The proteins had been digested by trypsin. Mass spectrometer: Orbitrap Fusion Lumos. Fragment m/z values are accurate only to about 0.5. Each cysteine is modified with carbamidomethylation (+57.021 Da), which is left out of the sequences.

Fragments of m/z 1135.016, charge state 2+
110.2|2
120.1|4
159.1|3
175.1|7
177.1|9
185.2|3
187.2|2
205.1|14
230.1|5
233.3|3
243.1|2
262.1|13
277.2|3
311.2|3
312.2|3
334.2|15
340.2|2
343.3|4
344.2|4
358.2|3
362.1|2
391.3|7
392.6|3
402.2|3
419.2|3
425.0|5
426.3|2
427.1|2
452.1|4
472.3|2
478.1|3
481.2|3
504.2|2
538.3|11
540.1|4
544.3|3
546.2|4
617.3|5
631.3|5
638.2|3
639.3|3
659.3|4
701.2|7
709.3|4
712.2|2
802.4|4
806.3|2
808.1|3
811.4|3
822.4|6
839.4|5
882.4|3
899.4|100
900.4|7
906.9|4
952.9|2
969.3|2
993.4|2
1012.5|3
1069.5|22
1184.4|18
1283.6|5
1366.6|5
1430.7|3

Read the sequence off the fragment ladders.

The precursor appears at m/z 1135.016 with charge 2+; its neutral mass is 2268.017 Da.

y series, read from the C-terminus, beginning at water plus a proton (19.018):
y1 175.1: +156.1 = R
y2 262.1: +87.0 = S
y3 391.3: +129.2 = E
y4 538.3: +147.0 = F
y5 701.2: +162.9 = Y
y6 802.4: +101.2 = T
y7 899.4: +97.0 = P
y8 1012.5: +113.1 = L/I
y9 1069.5: +57.0 = G
y10 1184.4: +114.9 = D
y11 1283.6: +99.2 = V
y12 1430.7: +147.1 = maybe F, or M(+15.99)
End of the y ladder to MH+: 838.3 = an unresolved gap

Start at 1.007 (a proton) and follow the b series from the N-terminus:
b2 205.1: +204.1 = a gap that could be F + G, or G + M(+15.99)
b3 334.2: +129.1 = E
b(n) 839.4: +505.2 = an unresolved gap

Sequence with mass gaps: <gap 204.1>E<gap 505.2><gap 147.1>VDGLPTYFESR. Read L as L or I.

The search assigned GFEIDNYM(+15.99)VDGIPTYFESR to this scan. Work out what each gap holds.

Gap 204.1 -> GF (204.090)
Gap 505.2 -> IDNY (505.217)
Gap 147.1 -> M(+15.99) (147.035)
Peptide mass: 2268.005 Da (calculated).

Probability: 0.99
Ions assigned: 120.1 imm F, 175.1 y1, 177.1 a2, 187.2 b2-H2O, 205.1 b2, 262.1 y2, 334.2 b3, 391.3 y3, 419.2 a4, 538.3 y4, 544.3 b5-H2O, 659.3 b6-NH3, 701.2 y5, 802.4 y6, 811.4 a7, 822.4 b7-NH3, 839.4 b7, 882.4 y7-NH3, 899.4 y7, 900.4 y7 iso1, 969.3 b8-NH3, 1012.5 y8, 1069.5 y9, 1184.4 y10, 1283.6 y11, 1430.7 y12